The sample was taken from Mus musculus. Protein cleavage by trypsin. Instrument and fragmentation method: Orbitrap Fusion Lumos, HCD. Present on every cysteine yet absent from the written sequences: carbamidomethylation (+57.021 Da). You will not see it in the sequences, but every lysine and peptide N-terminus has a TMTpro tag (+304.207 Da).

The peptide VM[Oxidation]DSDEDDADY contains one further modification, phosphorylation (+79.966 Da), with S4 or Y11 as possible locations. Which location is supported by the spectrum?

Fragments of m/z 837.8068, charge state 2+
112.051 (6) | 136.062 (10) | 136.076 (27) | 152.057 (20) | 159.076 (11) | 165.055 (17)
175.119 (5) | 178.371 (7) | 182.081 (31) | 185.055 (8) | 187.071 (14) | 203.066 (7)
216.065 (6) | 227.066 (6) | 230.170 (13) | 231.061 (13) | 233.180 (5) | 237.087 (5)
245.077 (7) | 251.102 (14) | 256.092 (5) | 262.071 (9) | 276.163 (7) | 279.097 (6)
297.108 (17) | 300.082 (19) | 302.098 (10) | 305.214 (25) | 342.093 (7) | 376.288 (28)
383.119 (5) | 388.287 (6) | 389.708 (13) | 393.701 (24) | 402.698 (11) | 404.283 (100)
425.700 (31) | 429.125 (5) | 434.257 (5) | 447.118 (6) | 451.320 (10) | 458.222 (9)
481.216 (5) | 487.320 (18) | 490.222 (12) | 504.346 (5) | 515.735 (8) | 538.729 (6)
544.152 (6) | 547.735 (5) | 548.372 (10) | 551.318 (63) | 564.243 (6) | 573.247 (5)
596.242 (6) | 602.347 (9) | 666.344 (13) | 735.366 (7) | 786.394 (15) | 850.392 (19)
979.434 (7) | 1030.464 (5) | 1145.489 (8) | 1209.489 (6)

Ion(s) y1 at 182.081 and y2 at 297.108: match for S4, no match for Y11. The modification is on S4: VM[Oxidation]DS[Phospho]DEDDADY.

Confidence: very strong, 99%
Fragment annotation:
182.081	y1 +Y
297.108	y2 +D
404.283	b1 +V
551.318	b2 +M[Oxidation]
666.344	b3 +D
279.097	y2-18
487.320	b2-64
602.347	b3-64
735.366	b4-98
850.392	b5-98
979.434	b6-98
1209.489	b8-98
376.288	a1
302.098	internal DDA
136.076	immonium Y
305.214	tag ion